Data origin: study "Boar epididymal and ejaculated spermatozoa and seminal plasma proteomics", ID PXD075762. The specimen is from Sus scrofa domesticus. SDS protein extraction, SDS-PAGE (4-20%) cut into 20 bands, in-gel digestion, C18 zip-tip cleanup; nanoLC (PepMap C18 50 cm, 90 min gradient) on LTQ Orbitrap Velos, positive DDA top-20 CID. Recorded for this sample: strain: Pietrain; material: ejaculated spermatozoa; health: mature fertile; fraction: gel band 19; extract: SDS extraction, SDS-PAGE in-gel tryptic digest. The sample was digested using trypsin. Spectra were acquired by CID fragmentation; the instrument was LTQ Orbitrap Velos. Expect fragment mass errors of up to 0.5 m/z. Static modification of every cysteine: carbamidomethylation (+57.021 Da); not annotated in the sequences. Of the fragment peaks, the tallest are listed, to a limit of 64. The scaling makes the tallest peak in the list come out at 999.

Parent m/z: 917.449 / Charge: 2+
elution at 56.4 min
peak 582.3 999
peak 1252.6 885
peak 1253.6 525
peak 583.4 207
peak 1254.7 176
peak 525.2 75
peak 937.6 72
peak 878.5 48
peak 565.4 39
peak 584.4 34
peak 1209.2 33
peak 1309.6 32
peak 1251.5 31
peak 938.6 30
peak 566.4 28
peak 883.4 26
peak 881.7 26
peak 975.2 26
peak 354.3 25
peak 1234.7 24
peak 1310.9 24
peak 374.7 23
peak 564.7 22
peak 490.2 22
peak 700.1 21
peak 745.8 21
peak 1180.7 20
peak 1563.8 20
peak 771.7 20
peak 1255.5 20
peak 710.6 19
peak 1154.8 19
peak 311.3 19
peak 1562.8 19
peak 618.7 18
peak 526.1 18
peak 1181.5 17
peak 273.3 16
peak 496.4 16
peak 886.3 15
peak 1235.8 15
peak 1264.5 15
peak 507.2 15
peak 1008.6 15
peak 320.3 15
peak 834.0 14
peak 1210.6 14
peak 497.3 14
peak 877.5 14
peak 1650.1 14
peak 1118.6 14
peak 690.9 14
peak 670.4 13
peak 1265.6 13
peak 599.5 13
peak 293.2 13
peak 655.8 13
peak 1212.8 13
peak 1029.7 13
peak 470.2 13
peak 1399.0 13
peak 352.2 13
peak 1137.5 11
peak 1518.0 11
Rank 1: [Formyl]-RNPEPWETVDPNVPR, favoured
Observed mass: 1832.883 Da
Annotated peaks: y(3)-NH3 at 354.3, b(4) at 525.2, b(4) 13C at 526.1, y(5)-NH3 at 565.4, y(5) at 582.3, y(5) 13C at 583.4, b(7) at 937.6, b(7) 13C at 938.6, b(9) at 1137.5, b(10)-H2O at 1234.7, b(10)-H2O 13C at 1235.8, b(10) at 1252.6, b(10) 13C at 1253.6, y(11) at 1309.6